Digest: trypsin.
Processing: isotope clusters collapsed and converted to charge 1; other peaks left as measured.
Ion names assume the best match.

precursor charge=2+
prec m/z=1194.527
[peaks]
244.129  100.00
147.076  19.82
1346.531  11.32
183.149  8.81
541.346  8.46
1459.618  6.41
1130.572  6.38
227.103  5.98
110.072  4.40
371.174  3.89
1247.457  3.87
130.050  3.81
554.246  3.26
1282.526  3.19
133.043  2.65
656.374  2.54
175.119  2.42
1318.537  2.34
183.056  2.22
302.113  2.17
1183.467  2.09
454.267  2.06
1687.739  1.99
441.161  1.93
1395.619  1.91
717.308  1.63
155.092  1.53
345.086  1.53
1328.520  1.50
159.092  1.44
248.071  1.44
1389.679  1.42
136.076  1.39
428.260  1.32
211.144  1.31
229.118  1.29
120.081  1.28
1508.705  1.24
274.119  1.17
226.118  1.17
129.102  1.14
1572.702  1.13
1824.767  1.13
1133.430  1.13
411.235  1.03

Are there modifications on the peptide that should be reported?
Yes, the peptide is modified: oxidation on M5 and carbamidomethylation on C16.

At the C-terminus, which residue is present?
The residue is glutamine (Q).

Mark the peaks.
147.076: y1
244.129: y2
454.267: y4
302.113: b2
1133.430: b9
1247.457: b10
1346.531: b11
1459.618: b12
1572.702: b13
1687.739: b14
130.050: y1-NH3
226.118: y2-H2O
227.103: y2-NH3
1183.467: b10-CH4SO
1328.520: b11-H2O
1395.619: b12-CH4SO
1508.705: b13-CH4SO
274.119: a2
1318.537: a11
183.149: internal PI-CO
211.144: internal PI
229.118: internal LD
248.071: internal SC(cam)
371.174: internal C(cam)PI
110.072: imm. H
133.043: imm. C(cam)
159.092: imm. W

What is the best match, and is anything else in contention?
DWTEM(ox)ESTHNVLLDSC(cam)PIPQ (99%)

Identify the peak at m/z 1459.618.
At m/z 1459.618: b12, corresponding to the first 12 residues (DWTEMESTHNVL), charge 1+.

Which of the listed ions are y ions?
y1, y2 and y4.